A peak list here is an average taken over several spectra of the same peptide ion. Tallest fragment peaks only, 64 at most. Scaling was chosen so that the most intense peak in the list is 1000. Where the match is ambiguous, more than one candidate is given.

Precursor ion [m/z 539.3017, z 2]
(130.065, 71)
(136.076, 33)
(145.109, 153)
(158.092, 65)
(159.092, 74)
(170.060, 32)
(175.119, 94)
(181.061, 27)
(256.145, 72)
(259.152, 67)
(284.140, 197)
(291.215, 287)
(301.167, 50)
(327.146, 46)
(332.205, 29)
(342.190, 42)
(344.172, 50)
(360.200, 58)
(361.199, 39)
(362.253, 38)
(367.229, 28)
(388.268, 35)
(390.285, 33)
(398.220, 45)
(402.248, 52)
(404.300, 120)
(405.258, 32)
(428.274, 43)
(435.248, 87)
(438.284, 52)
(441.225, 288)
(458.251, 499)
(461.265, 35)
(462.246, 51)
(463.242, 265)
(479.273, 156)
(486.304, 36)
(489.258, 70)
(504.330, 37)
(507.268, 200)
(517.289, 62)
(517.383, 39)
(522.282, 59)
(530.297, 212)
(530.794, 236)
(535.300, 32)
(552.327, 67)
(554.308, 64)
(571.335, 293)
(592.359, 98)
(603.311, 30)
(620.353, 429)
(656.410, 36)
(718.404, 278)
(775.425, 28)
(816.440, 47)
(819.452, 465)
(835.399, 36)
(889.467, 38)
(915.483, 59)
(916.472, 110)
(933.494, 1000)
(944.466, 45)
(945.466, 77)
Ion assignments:
whole tag: 145.109
y1-NH3: 158.092
imm(W): 159.092
y1: 175.119
internal PW-CO: 256.145
b1: 259.152
internal PW: 284.140
a2: 332.205
b2-H2O: 342.190
y2-NH3: 344.172
b2: 360.200
y2: 361.199
y3-NH3: 441.225
y3: 458.251
a3: 479.273
b3-H2O: 489.258
b3: 507.268
precursor-H2O++: 530.297
precursor-NH3++: 530.794
y4-NH3: 554.308
y4: 571.335
a4: 592.359
b4: 620.353
y5: 718.404
y6: 819.452
Candidate: (+144.10)-NTFLPWR 99%
Modifications: an iTRAQ 4-plex tag on the N-terminus
Formula: C49[13C]3H76N13[15N]O11
Monoisotopic mass: 1076.5889 Da
Matched intensity: 56%
Residues the ladder does not order: none

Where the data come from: The sample derives from Plasmodium falciparum. Fragmentation technique: HCD.